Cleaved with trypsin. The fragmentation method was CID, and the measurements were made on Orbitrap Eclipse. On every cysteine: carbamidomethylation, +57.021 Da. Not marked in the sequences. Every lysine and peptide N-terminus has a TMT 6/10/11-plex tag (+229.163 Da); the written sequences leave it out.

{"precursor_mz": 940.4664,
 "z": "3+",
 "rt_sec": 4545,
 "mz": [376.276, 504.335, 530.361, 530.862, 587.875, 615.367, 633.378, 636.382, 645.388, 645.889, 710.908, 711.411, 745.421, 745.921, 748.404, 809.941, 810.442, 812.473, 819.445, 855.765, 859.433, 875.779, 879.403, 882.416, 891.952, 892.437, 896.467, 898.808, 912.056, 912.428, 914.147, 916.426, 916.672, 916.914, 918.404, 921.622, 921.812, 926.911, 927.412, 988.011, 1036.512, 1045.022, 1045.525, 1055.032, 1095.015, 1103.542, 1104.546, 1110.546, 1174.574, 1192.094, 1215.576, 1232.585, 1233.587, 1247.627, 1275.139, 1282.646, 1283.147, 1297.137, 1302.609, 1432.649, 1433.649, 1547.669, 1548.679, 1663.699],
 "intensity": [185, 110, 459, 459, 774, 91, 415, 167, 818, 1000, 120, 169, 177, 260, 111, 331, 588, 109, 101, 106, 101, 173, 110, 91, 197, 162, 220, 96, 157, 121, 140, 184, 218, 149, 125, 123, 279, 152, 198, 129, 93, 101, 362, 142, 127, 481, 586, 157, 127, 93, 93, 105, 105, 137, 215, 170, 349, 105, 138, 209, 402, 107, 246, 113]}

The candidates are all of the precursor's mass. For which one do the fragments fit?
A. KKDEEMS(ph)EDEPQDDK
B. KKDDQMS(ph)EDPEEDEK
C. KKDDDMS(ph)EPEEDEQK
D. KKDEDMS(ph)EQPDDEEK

The peptide is KKDDDMS(ph)EPEEDEQK (C).

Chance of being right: 99%
Matched peaks:
376.276  y1
504.335  y2
530.361  b3^2+
530.862  b3^2+ M+1
587.875  b4^2+
615.367  y3-18
633.378  y3
636.382  b5-18^2+
645.388  b5^2+
645.889  b5^2+ M+1
710.908  b6^2+
711.411  b6^2+ M+1
745.421  b7-98^2+
745.921  b7-98^2+ M+1
748.404  y4
809.941  b8-98^2+
810.442  b8-98^2+ M+1
859.433  y5-18
1045.022  b12-98^2+
1103.542  y7
1104.546  y7 M+1
1232.585  y8
1233.587  y8 M+1
1432.649  y10-98
1547.669  y11-98